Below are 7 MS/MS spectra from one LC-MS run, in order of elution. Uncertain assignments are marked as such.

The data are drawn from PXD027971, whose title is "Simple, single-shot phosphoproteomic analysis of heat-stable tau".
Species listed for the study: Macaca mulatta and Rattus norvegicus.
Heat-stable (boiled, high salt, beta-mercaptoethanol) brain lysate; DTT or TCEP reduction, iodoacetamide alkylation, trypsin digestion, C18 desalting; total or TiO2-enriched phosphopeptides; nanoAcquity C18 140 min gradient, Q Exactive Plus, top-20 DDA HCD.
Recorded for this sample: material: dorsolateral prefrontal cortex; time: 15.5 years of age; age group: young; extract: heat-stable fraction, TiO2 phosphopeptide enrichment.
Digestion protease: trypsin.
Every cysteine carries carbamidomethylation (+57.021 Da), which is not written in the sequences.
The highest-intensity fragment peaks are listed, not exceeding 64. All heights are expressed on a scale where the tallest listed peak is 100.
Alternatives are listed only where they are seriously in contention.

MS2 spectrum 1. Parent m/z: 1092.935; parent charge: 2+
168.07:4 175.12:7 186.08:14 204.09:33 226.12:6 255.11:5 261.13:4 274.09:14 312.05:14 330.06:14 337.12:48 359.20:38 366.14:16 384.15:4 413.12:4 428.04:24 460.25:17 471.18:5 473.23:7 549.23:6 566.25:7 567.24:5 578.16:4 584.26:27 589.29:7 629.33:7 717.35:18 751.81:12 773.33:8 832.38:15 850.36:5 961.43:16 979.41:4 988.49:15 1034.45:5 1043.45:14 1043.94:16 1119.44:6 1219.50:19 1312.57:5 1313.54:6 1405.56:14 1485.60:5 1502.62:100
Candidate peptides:
* LSEGS(+79.97)QPGEEEEDQETPSR with an M+1 precursor [60%]
* LS(+79.97)EGSQPGEEEEDQETPSR with an M+1 precursor [40%]
Protein: Apoptotic chromatin condensation inducer in the nucleus (ACIN1, A0A1D5QZ94)
Assigned peaks for the leading candidate:
168.07 4 n/a
175.12 7 y1
186.08 14 n/a
204.09 33 n/a
226.12 6 int. QP
255.11 5 n/a
261.13 4 n/a
274.09 14 n/a
312.05 14 n/a
330.06 14 n/a
337.12 48 n/a
359.20 38 y3
366.14 16 n/a
384.15 4 n/a
413.12 4 n/a
428.04 24 n/a
460.25 17 y4
471.18 5 n/a
473.23 7 n/a
549.23 6 n/a
566.25 7 n/a
567.24 5 n/a
578.16 4 n/a
584.26 27 b6-H3PO4
589.29 7 y5
629.33 7 n/a
717.35 18 y6
751.81 12 y13++
773.33 8 n/a
832.38 15 y7
850.36 5 n/a
961.43 16 y8
979.41 4 n/a
988.49 15 n/a
1034.45 5 n/a
1043.45 14 n/a
1043.94 16 n/a
1119.44 6 n/a
1219.50 19 y10
1312.57 5 n/a
1313.54 6 n/a
1405.56 14 y12
1485.60 5 y13-NH3
1502.62 100 y13

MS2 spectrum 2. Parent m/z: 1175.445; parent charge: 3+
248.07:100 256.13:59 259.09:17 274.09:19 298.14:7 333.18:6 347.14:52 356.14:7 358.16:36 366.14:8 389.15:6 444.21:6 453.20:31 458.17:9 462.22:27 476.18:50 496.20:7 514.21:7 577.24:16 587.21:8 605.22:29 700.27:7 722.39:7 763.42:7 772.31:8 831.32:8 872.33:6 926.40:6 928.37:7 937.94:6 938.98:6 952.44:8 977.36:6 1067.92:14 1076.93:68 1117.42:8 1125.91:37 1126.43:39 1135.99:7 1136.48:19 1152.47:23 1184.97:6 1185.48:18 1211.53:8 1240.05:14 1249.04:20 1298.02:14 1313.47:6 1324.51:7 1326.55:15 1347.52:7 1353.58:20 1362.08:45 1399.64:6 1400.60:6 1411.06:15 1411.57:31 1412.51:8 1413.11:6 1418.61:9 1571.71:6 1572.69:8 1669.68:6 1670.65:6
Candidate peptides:
* SCVEEPEPEPEATEGDGDKKGNAEGS(+79.97)S(+79.97)DEEGK with an M+1 precursor [80%]
* SCVEEPEPEPEAT(+79.97)EGDGDKKGNAEGS(+79.97)SDEEGK with an M+1 precursor [5%]
Assigned peaks for the leading candidate:
248.07 100 b2
256.13 59 n/a
259.09 17 n/a
274.09 19 n/a
298.14 7 int. PEA
333.18 6 y3
347.14 52 b3
356.14 7 int. EEP
358.16 36 int. VEE
366.14 8 n/a
389.15 6 int. CVE
444.21 6 y4-H2O
453.20 31 int. EPEP
458.17 9 b4-H2O
462.22 27 y4
476.18 50 b4
496.20 7 n/a
514.21 7 n/a
577.24 16 y5
587.21 8 b5-H2O
605.22 29 b5
700.27 7 n/a
722.39 7 n/a
763.42 7 n/a
772.31 8 n/a
831.32 8 b7
872.33 6 n/a
926.40 6 n/a
928.37 7 b8
937.94 6 n/a
938.98 6 n/a
952.44 8 n/a
977.36 6 n/a
1067.92 14 n/a
1076.93 68 n/a
1117.42 8 n/a
1125.91 37 n/a
1126.43 39 n/a
1135.99 7 n/a
1136.48 19 n/a
1152.47 23 n/a
1184.97 6 y23-H3PO4++
1185.48 18 y23-H3PO4++ isotope
1211.53 8 n/a
1240.05 14 n/a
1249.04 20 n/a
1298.02 14 b25-H2O++
1313.47 6 n/a
1324.51 7 n/a
1326.55 15 n/a
1347.52 7 n/a
1353.58 20 n/a
1362.08 45 n/a
1399.64 6 n/a
1400.60 6 n/a
1411.06 15 y27-H3PO4++
1411.57 31 y27-H3PO4++ isotope
1412.51 8 n/a
1413.11 6 n/a
1418.61 9 n/a
1571.71 6 n/a
1572.69 8 n/a
1669.68 6 y16-H3PO4
1670.65 6 n/a

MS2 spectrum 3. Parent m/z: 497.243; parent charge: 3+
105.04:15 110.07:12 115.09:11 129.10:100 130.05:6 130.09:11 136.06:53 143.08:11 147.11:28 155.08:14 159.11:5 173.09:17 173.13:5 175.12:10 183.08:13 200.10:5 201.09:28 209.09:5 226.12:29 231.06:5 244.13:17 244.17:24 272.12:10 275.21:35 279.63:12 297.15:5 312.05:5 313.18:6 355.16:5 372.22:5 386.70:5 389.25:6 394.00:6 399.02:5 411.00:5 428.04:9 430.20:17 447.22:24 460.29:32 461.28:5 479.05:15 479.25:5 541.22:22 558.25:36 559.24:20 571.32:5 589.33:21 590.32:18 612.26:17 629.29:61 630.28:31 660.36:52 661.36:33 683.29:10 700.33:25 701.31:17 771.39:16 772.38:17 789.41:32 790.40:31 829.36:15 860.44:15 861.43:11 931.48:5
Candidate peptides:
* KDDAQAAEAEANKK with an M+1 precursor [90%]
Modifications: none; Matched intensity: 65%; Stretches of unproven order: K1-D2, D3-A4
Assigned peaks:
105.04 15 n/a
110.07 12 n/a
115.09 11 int. AA-CO
129.10 100 y1-H2O
130.05 6 n/a
130.09 11 y1-NH3
136.06 53 n/a
143.08 11 int. AA
147.11 28 y1
155.08 14 n/a
159.11 5 n/a
173.09 17 int. AE-CO
173.13 5 n/a
175.12 10 n/a
183.08 13 int. AE-H2O
200.10 5 int. AQ
201.09 28 int. AE
209.09 5 n/a
226.12 29 b2-H2O
231.06 5 int. DD
244.13 17 b2
244.17 24 n/a
272.12 10 int. AAE
275.21 35 y2
279.63 12 b5++
297.15 5 n/a
312.05 5 n/a
313.18 6 n/a
355.16 5 n/a
372.22 5 y3-NH3
386.70 5 y7-NH3++
389.25 6 y3
394.00 6 n/a
399.02 5 n/a
411.00 5 n/a
428.04 9 n/a
430.20 17 b4
447.22 24 n/a
460.29 32 y4
461.28 5 n/a
479.05 15 n/a
479.25 5 n/a
541.22 22 b5-NH3
558.25 36 b5
559.24 20 n/a
571.32 5 y5-H2O
589.33 21 y5
590.32 18 n/a
612.26 17 b6-NH3
629.29 61 b6
630.28 31 n/a
660.36 52 y6
661.36 33 n/a
683.29 10 b7-NH3
700.33 25 b7
701.31 17 n/a
771.39 16 y7-H2O
772.38 17 y7-NH3
789.41 32 y7
790.40 31 n/a
829.36 15 b8
860.44 15 y8
861.43 11 n/a
931.48 5 y9

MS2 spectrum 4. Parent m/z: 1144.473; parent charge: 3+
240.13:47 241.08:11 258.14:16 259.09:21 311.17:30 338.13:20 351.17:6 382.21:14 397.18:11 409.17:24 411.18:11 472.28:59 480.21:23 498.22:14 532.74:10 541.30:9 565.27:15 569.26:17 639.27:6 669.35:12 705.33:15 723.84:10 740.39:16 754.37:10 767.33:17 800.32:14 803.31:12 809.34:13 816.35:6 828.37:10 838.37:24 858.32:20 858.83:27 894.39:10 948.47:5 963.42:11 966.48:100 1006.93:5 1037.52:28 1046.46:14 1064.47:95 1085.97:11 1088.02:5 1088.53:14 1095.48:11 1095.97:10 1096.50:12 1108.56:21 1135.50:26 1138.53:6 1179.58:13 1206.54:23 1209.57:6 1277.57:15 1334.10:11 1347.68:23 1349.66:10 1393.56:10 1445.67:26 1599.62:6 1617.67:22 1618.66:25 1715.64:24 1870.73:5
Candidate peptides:
* EEPAAAGS(+79.97)GAAS(+79.97)PSAAEKDEPAAAAPEAGAS(+79.97)PVEK [75%]
* EEPAAAGSGAAS(+79.97)PS(+79.97)AAEKDEPAAAAPEAGAS(+79.97)PVEK [5%]
Assigned peaks for the leading candidate:
240.13 47 int. PAA
241.08 11 b2-H2O
258.14 16 y2-H2O
259.09 21 b2
311.17 30 int. PAAA
338.13 20 b3-H2O
351.17 6 n/a
382.21 14 int. PAAAA
397.18 11 n/a
409.17 24 b4-H2O
411.18 11 y8-NH3++
472.28 59 y4
480.21 23 b5-H2O
498.22 14 b5
532.74 10 y10++
541.30 9 y5-H3PO4
565.27 15 n/a
569.26 17 b6
639.27 6 y5
669.35 12 y7-H3PO4
705.33 15 n/a
723.84 10 n/a
740.39 16 y8-H3PO4
754.37 10 n/a
767.33 17 y7
800.32 14 n/a
803.31 12 n/a
809.34 13 n/a
816.35 6 n/a
828.37 10 n/a
838.37 24 y8
858.32 20 n/a
858.83 27 n/a
894.39 10 b11-H3PO4
948.47 5 n/a
963.42 11 n/a
966.48 100 y10-H3PO4
1006.93 5 n/a
1037.52 28 y11-H3PO4
1046.46 14 y10-H2O
1064.47 95 y10
1085.97 11 n/a
1088.02 5 y23-H3PO4++
1088.53 14 n/a
1095.48 11 n/a
1095.97 10 n/a
1096.50 12 n/a
1108.56 21 y12-H3PO4
1135.50 26 y11
1138.53 6 n/a
1179.58 13 y13-H3PO4
1206.54 23 y12
1209.57 6 n/a
1277.57 15 y13
1334.10 11 n/a
1347.68 23 y15-H3PO4
1349.66 10 n/a
1393.56 10 n/a
1445.67 26 y15
1599.62 6 n/a
1617.67 22 n/a
1618.66 25 n/a
1715.64 24 n/a
1870.73 5 n/a

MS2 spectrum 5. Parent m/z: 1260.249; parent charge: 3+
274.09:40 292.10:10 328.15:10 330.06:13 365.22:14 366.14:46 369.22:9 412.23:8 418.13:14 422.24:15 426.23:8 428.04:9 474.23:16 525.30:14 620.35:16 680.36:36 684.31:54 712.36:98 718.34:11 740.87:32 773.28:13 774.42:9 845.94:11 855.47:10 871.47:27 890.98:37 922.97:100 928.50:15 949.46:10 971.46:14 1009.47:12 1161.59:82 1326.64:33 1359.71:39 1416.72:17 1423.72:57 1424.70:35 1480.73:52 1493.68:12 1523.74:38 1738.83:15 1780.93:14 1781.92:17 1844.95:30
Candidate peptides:
* EKVVS(+79.97)PPAT(+79.97)PDNPADSPAPGPLGPPGPM(+15.99)GPPGPPGPPR with an M+1 precursor [60%]
* EKVVS(+79.97)PPATPDNPADS(+79.97)PAPGPLGPPGPM(+15.99)GPPGPPGPPR with an M+1 precursor [20%]
Assigned peaks for the leading candidate:
274.09 40 n/a
292.10 10 n/a
328.15 10 n/a
330.06 13 n/a
365.22 14 int. PGPL
366.14 46 int. VVS(+79.97)
369.22 9 y3
412.23 8 n/a
418.13 14 n/a
422.24 15 int. PGPLG
426.23 8 n/a
428.04 9 n/a
474.23 16 n/a
525.30 14 b5-H3PO4
620.35 16 y6
680.36 36 y15-CH4SO++
684.31 54 n/a
712.36 98 y15++
718.34 11 n/a
740.87 32 y16++
773.28 13 n/a
774.42 9 y8
845.94 11 y18++
855.47 10 n/a
871.47 27 y9
890.98 37 y20-CH4SO++
922.97 100 y20++
928.50 15 y10
949.46 10 n/a
971.46 14 b9-H3PO4
1009.47 12 n/a
1161.59 82 n/a
1326.64 33 y14
1359.71 39 y15-CH4SO
1416.72 17 n/a
1423.72 57 y15
1424.70 35 n/a
1480.73 52 y16
1493.68 12 b30-H2O++
1523.74 38 n/a
1738.83 15 n/a
1780.93 14 y20-CH4SO
1781.92 17 n/a
1844.95 30 y20

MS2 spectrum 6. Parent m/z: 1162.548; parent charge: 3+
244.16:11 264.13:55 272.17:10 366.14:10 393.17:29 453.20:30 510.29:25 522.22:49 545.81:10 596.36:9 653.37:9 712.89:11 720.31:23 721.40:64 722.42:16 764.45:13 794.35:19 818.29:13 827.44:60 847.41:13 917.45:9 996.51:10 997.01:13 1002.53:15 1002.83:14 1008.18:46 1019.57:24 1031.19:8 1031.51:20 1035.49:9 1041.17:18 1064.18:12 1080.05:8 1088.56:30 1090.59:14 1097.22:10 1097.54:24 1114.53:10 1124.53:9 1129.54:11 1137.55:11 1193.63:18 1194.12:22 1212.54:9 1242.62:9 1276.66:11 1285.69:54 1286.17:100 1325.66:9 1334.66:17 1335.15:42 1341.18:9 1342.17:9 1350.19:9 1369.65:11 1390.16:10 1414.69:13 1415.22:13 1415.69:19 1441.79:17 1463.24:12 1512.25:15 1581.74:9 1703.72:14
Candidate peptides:
* T(+79.97)PSPPEEPSPLPSPT(+79.97)ASPN(+0.98)HTLAPASPAPARPR [90%]
Modifications: phosphorylation on T1, phosphorylation on T15 and deamidation on N19; Matched intensity: 48%; Stretches of unproven order: T1-E7, P8-S9, P10-L11, P12-S17, P18-N19, H20-L22, P24-S26, P27-A28, P29-R31, P32-R33
Assigned peaks:
244.16 11 n/a
264.13 55 n/a
272.17 10 y2
366.14 10 n/a
393.17 29 n/a
453.20 30 int. PPEE
510.29 25 y10++
522.22 49 n/a
545.81 10 y11++
596.36 9 y5
653.37 9 n/a
712.89 11 y14-NH3++
720.31 23 b7-H3PO4
721.40 64 y14++
722.42 16 n/a
764.45 13 y7
794.35 19 n/a
818.29 13 b7
827.44 60 y16++
847.41 13 n/a
917.45 9 n/a
996.51 10 y20-H3PO4++
997.01 13 y20-H3PO4++ isotope
1002.53 15 y10-NH3
1002.83 14 n/a
1008.18 46 n/a
1019.57 24 y10
1031.19 8 n/a
1031.51 20 n/a
1035.49 9 n/a
1041.17 18 n/a
1064.18 12 n/a
1080.05 8 n/a
1088.56 30 y22-H3PO4++
1090.59 14 y11
1097.22 10 n/a
1097.54 24 n/a
1114.53 10 b11-H3PO4
1124.53 9 n/a
1129.54 11 n/a
1137.55 11 y22++
1193.63 18 y24-H3PO4++
1194.12 22 n/a
1212.54 9 n/a
1242.62 9 y24++
1276.66 11 n/a
1285.69 54 y26-H3PO4++
1286.17 100 n/a
1325.66 9 y26-H2O++
1334.66 17 y26++
1335.15 42 y26++ isotope
1341.18 9 n/a
1342.17 9 n/a
1350.19 9 y27-H3PO4++
1369.65 11 n/a
1390.16 10 y27-H2O++
1414.69 13 y28-H3PO4++
1415.22 13 n/a
1415.69 19 n/a
1441.79 17 y14
1463.24 12 y29-H3PO4++
1512.25 15 n/a
1581.74 9 n/a
1703.72 14 n/a

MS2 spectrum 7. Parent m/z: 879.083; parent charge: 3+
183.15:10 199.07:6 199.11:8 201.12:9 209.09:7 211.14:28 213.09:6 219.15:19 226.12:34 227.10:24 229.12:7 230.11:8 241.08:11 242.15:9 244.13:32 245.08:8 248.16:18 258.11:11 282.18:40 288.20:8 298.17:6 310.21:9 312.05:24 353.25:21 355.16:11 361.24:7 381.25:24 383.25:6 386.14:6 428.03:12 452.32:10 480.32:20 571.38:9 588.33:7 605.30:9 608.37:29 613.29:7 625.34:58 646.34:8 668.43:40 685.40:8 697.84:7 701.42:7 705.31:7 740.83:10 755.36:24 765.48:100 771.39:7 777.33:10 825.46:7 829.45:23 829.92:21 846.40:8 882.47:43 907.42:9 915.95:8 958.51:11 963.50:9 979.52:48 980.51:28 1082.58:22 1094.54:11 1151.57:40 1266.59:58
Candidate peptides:
* APLVVQPEQTAS(+79.97)EEET(+79.97)PPPLLTK with an M+1 precursor [60%]
* APLVVQPEQT(+79.97)ASEEET(+79.97)PPPLLTK with an M+1 precursor [20%]
* APLVVQPEQT(+79.97)AS(+79.97)EEETPPPLLTK with an M+1 precursor [10%]
Protein: Apoptotic chromatin condensation inducer in the nucleus (ACIN1, A0A1D5QZ94)
Assigned peaks for the leading candidate:
183.15 10 n/a
199.07 6 n/a
199.11 8 n/a
201.12 9 n/a
209.09 7 n/a
211.14 28 n/a
213.09 6 n/a
219.15 19 n/a
226.12 34 n/a
227.10 24 n/a
229.12 7 n/a
230.11 8 n/a
241.08 11 n/a
242.15 9 n/a
244.13 32 n/a
245.08 8 n/a
248.16 18 y2
258.11 11 n/a
282.18 40 b3
288.20 8 n/a
298.17 6 n/a
310.21 9 int. PLV
312.05 24 n/a
353.25 21 a4
355.16 11 int. QPE
361.24 7 y3
381.25 24 b4
383.25 6 y7++
386.14 6 n/a
428.03 12 n/a
452.32 10 a5
480.32 20 b5
571.38 9 y5
588.33 7 n/a
605.30 9 n/a
608.37 29 b6
613.29 7 n/a
625.34 58 n/a
646.34 8 n/a
668.43 40 y6
685.40 8 n/a
697.84 7 n/a
701.42 7 n/a
705.31 7 n/a
740.83 10 n/a
755.36 24 n/a
765.48 100 y7
771.39 7 n/a
777.33 10 y13-H2O++
825.46 7 n/a
829.45 23 n/a
829.92 21 n/a
846.40 8 n/a
882.47 43 n/a
907.42 9 n/a
915.95 8 n/a
958.51 11 n/a
963.50 9 n/a
979.52 48 n/a
980.51 28 n/a
1082.58 22 n/a
1094.54 11 n/a
1151.57 40 n/a
1266.59 58 n/a